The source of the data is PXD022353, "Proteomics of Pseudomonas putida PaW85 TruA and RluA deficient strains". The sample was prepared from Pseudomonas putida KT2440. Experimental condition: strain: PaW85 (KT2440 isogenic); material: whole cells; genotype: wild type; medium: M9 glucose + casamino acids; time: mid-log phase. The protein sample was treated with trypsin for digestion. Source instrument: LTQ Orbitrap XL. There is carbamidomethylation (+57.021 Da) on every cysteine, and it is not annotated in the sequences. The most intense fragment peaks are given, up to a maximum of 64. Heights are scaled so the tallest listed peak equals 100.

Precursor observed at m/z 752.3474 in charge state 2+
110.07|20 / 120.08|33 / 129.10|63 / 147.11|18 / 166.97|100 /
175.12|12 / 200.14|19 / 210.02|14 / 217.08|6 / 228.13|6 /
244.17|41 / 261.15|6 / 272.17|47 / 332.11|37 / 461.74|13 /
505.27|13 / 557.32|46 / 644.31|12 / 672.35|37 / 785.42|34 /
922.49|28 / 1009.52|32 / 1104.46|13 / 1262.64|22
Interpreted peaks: 175.12 [y1] | 272.17 [y2] | 557.32 [y4] | 672.35 [y5] | 785.42 [y6] | 922.49 [y7] | 461.74 [y7 2+] | 1009.52 [y8] | 505.27 [y8 2+] | 644.31 [y10 2+] | 217.08 [b2] | 332.11 [b3] | 110.07 [immonium H]
Interpretation: SEDYSHLDWVPR
Estimated confidence: 99%
Modified residues: none
Theoretical neutral mass: 1502.6790 Da
Precursor mass error: +0.8 ppm
Matched intensity: 50%
Cleavages seen: 9 of 11
Observed mass: 1502.680 Da
Order not fixed by the main ion series: S1-E2, W9-V10